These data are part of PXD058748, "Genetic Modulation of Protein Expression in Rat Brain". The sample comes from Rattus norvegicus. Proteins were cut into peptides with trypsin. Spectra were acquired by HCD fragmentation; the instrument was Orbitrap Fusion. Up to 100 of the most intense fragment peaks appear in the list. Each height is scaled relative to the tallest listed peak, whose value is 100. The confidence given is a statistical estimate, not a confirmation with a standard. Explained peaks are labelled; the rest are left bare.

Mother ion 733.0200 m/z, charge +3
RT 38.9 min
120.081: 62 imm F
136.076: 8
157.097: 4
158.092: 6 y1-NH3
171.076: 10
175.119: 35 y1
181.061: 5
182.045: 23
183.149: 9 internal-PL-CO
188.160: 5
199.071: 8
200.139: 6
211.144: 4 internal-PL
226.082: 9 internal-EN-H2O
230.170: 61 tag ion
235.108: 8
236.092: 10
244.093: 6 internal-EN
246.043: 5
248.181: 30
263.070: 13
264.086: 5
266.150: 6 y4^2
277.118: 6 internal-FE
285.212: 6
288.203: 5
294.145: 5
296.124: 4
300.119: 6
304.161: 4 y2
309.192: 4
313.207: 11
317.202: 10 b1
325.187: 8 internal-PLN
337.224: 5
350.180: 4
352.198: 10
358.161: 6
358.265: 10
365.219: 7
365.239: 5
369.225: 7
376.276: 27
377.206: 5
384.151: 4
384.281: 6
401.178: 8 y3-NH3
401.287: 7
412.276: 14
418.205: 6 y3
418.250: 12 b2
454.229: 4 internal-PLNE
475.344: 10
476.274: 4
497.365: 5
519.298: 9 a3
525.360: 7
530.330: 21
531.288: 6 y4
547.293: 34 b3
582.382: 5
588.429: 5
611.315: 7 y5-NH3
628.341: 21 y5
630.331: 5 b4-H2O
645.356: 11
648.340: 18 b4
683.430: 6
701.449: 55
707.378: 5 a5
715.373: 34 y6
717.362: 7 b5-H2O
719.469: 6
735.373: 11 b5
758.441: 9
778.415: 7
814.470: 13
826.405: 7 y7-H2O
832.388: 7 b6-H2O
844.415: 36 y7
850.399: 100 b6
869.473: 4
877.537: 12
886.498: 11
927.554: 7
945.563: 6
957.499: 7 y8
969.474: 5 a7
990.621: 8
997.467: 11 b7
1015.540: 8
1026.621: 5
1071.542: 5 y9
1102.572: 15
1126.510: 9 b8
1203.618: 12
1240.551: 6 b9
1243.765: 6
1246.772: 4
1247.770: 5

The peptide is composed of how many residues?
Peptide length = 17 residues.

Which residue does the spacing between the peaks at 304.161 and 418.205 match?
A gap of 114.044 fits asparagine (N), residue mass 114.043.

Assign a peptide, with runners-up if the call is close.
[+229.1629]-STETSDFENIESPLNER
ID confidence: near certain
Not ruled out: none found

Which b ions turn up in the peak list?
b1, b2, b3, b4, b5, b6, b7, b8 and b9.

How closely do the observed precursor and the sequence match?
The deviation from the calculated m/z of 733.0201 is -0.2 ppm.

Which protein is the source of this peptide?
Ubiquitin carboxyl-terminal hydrolase 47 (Usp47, A0A8I6A571), residues 919 to 935.